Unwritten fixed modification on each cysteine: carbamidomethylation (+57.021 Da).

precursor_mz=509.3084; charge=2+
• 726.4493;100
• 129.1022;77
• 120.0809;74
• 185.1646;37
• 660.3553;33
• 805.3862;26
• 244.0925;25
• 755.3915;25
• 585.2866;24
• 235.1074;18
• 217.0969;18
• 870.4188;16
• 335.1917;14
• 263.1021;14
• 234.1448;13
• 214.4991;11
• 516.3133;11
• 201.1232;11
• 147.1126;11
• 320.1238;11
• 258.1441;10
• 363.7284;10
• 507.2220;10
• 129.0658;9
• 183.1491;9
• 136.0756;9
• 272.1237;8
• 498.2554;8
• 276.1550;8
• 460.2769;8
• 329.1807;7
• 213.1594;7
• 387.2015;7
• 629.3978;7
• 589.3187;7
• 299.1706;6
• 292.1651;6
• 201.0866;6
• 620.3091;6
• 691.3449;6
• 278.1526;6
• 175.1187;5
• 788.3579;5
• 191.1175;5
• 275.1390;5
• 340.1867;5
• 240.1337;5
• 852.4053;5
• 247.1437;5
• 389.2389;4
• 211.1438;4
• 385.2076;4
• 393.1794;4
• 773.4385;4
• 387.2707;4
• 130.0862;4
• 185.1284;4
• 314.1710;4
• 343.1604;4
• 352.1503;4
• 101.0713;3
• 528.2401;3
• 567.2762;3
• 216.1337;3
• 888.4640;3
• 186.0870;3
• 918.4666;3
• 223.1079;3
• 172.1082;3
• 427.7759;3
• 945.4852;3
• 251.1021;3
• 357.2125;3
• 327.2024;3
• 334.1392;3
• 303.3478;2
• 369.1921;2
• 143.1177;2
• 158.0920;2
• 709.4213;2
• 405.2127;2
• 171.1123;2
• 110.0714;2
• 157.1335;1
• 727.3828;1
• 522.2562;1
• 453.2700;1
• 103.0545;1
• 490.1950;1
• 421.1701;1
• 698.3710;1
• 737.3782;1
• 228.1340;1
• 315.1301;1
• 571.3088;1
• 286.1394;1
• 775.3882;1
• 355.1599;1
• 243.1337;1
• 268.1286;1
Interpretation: YKPIEIVR
Posterior probability: 98%
PTMs: none | Molecular formula: C48H80N12O12 | Calculated monoisotopic mass: 1016.6019 Da | Share of listed intensity explained: 18% | Bond coverage: 6 of 7 | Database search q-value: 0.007 | Protein match: Acetolactate synthase small subunit (ilvN, B9L9A5) | Location: 138-145 | Order not fixed by the main ion series: I6-V7
Marked peaks: 175.1187: y1+ +R | 387.2707: y3+ +IV | 516.3133: y4+ +E | 629.3978: y5+ +I | 726.4493: y6+ +P | 363.7284: y6++ | 427.7759: y7++ +K | 292.1651: b2+ +YK | 158.0920: y1-NH3+ | 709.4213: y6-NH3+ | 275.1390: b2-NH3+ | 136.0756: Y immonium
Likely also present: AGDIAEAIEK, charge 2, m/z 508.77; its peaks: 129.0658: b2+ | 147.1126: y1+ | 244.0925: b3+ | 276.1550: y2+ | 389.2389: y3+ | 460.2769: y4+ | 589.3187: y5+ | 660.3553: y6+ | 773.4385: y7+ | 870.4188: b9+ | 888.4640: y8+ | 945.4852: y9+

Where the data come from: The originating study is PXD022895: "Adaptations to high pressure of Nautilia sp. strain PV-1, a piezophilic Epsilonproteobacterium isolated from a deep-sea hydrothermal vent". Sampled organism(s): Nautilia sp. PV-1. Sample details: strain: PV-1; material: cells; genome: NZ_CP026530. Proteins were subjected to digestion with trypsin. Spectra were acquired on Q Exactive HF.